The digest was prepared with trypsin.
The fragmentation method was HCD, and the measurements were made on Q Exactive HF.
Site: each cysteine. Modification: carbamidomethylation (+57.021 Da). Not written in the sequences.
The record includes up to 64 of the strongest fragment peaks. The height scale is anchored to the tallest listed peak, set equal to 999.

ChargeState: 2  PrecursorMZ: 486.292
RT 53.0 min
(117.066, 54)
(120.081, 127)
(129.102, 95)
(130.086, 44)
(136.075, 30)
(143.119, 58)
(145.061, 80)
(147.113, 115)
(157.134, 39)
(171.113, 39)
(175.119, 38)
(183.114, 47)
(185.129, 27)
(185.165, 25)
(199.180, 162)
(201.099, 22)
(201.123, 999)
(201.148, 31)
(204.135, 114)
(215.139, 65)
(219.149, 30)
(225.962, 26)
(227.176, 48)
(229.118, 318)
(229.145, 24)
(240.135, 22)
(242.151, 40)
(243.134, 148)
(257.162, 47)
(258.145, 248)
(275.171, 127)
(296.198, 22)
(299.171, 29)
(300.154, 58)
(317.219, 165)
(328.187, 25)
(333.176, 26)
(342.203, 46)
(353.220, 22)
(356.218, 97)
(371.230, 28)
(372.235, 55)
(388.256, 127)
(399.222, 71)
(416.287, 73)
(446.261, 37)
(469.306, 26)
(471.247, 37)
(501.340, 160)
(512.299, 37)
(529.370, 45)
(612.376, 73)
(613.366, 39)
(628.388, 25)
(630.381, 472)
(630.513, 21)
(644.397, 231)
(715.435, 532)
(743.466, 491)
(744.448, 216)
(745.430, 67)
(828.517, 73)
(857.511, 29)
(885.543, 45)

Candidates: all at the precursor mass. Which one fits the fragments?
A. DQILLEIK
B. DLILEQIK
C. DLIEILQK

C, peptide DLIEILQK.

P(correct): 0.99
Peak assignments: y1-H2O 129.102 | y1-NH3 130.086 | y1 147.113 | LI-CO internal 199.180 | a2 201.123 | IE-CO internal 215.139 | LI internal 227.176 | b2 229.118 | LQ internal 242.151 | IE internal 243.134 | y2-H2O 257.162 | y2-NH3 258.145 | y2 275.171 | b3 342.203 | LIE internal 356.218 | y3-NH3 371.230 | y6^2+ 372.235 | y3 388.256 | LIEI internal 469.306 | b4 471.247 | y4 501.340 | y5-H2O 612.376 | y5 630.381 | y6 743.466